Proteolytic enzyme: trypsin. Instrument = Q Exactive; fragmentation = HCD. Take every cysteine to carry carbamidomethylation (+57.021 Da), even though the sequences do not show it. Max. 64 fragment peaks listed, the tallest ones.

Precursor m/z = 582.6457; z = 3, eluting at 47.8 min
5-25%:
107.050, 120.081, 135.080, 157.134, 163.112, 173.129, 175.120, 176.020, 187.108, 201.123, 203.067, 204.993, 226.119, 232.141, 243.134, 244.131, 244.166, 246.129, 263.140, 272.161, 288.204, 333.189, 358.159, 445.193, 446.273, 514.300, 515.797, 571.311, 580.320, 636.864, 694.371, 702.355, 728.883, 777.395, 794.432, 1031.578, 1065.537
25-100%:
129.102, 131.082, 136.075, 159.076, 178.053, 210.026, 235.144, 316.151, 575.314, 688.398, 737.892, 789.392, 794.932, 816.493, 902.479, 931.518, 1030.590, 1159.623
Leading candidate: SAISDIEVDKIELTGR, 75% / SAISDIEVDKLELTGR, 25%
Peak labels (first sequence): 737.892 is y13^2, 131.082 is a2, 931.518 is y8, 688.398 is y6, 159.076 is b2, 1030.590 is y9, 575.314 is y5, 316.151 is internal-ISD, 816.493 is y7, 1159.623 is y10, 794.932 is y14^2+i, 636.864 is y11^2, 201.123 is internal-IS, 445.193 is internal-SDIE, 580.320 is y10^2, 794.432 is y14^2, 515.797 is y9^2, 694.371 is y12^2, 728.883 is y13-H2O^2, 272.161 is b3, 243.134 is internal-IE, 446.273 is y4, 358.159 is internal-DIE, 244.131 is internal-DK, 232.141 is y2, 173.129 is internal-IS-CO, 175.120 is y1, 333.189 is y3, 571.311 is y10-H2O^2, 203.067 is internal-SD, 244.166 is a3